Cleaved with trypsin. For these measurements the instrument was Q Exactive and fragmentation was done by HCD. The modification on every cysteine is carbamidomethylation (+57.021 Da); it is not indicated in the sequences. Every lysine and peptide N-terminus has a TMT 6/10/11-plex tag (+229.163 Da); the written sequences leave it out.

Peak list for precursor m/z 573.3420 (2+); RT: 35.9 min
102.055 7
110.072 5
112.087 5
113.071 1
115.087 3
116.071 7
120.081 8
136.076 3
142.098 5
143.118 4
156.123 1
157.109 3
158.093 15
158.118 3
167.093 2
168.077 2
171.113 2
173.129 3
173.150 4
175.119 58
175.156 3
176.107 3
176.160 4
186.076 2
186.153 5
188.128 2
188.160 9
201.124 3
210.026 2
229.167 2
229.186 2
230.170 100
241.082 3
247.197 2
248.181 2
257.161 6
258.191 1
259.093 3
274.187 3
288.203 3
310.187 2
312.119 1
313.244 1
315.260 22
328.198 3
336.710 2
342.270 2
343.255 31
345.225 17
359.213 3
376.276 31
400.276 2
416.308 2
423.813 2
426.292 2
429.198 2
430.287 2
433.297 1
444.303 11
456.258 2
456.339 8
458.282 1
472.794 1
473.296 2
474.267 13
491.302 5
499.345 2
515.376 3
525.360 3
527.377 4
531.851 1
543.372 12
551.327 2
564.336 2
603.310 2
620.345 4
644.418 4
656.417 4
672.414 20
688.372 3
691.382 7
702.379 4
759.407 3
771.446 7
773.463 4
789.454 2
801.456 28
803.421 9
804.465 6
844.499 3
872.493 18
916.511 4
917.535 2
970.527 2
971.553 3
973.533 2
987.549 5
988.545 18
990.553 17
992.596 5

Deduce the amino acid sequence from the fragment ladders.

Precursor (2+) at m/z 573.3420: neutral mass 1144.669 Da.

Series: y; read from: C-terminus; start: water plus a proton (19.018):
y1 175.119: +156.101 = R
y2 274.187: +99.068 = V
y3 345.225: +71.038 = A
y4 474.267: +129.042 = E
y5 603.310: +129.043 = E
y6 702.379: +99.069 = V
y7 803.421: +101.042 = T
Difference between MH+ and the last y ion: 342.26 = L/I with the terminal +229.16

b series from the N-terminal end, starting value H+ (1.007):
b1 343.255: +342.248 = L/I with the terminal +229.16
b2 444.303: +101.048 = T
b3 543.372: +99.069 = V
b4 672.414: +129.042 = E
b5 801.456: +129.042 = E
b6 872.493: +71.037 = A
b7 971.553: +99.060 = V
How far from the last b ion to MH+ minus water? 156.11 = R

Matched to LTVEEAVR, 1144.665 Da calc. Caveat: nothing in these steps tells L from I.

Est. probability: 99%
Ion assignments:
- immonium E, 102.055
- immonium R-NH3, 112.087
- int. AV-CO, 143.118
- y1-H2O, 157.109
- y1-NH3, 158.093
- int. AV, 171.113
- int. TV-CO, 173.129
- y1, 175.119
- int. TV, 201.124
- whole tag, 230.170
- int. EE-H2O, 241.082
- y2-NH3, 257.161
- int. EE, 259.093
- y2, 274.187
- a1, 315.260
- y3-NH3, 328.198
- b1, 343.255
- y3, 345.225
- a2, 416.308
- b2-H2O, 426.292
- int. VEEA, 429.198
- b2, 444.303
- y4-H2O, 456.258
- y4, 474.267
- a3, 515.376
- b3-H2O, 525.360
- b3, 543.372
- p-H2O^2, 564.336
- y5, 603.310
- a4, 644.418
- b4, 672.414
- y6, 702.379
- a5, 773.463
- b5, 801.456
- y7, 803.421
- a6, 844.499
- b6, 872.493
- b7, 971.553